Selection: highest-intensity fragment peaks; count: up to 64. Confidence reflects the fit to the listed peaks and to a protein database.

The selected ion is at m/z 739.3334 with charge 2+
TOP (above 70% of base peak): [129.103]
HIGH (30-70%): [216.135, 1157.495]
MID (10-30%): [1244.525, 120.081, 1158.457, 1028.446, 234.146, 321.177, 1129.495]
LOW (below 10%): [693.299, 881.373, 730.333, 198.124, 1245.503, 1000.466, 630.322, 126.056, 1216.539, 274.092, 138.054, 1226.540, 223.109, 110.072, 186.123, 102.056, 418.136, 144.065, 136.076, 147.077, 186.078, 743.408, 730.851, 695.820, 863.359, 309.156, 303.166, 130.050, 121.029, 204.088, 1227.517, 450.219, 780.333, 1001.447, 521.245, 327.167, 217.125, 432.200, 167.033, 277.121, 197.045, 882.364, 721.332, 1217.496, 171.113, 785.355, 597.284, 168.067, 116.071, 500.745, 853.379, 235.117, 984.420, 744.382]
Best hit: SYNRGDSTFESKS
Confidence in the match: almost certain, 99%
PTMs: none
Elemental formula: C61H92N18O25
Calculated mass: 1476.6481 Da
Intensity explained: 46%
Backbone bonds with an ion: 8 of 12
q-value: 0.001
Source protein: Fibrinogen alpha chain (FGA, P02671)
Taxon: Homo sapiens
Labelled peaks:
234.146: y2
321.177: y3
450.219: y4
597.284: y5
785.355: y7
695.820: y12^2+
521.245: b4
693.299: b6
780.333: b7
881.373: b8
1028.446: b9
1157.495: b10
1244.525: b11
216.135: y2-H2O
303.166: y3-H2O
432.200: y4-H2O
863.359: b8-H2O
223.109: a2
853.379: a8
1129.495: a10
730.333: precursor-H2O^2+
277.121: int(FE)
102.056: immonium E
120.081: immonium F
136.076: immonium Y

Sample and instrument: The sample was taken from Homo sapiens. Recorded for this sample: material: blood serum; clinical group: healthy; extract: endogenous peptides (below 10 kDa ultrafiltrate, C18 desalted). Was there a digestion step? No, the peptides were measured without protease treatment. MS used: Q Exactive HF.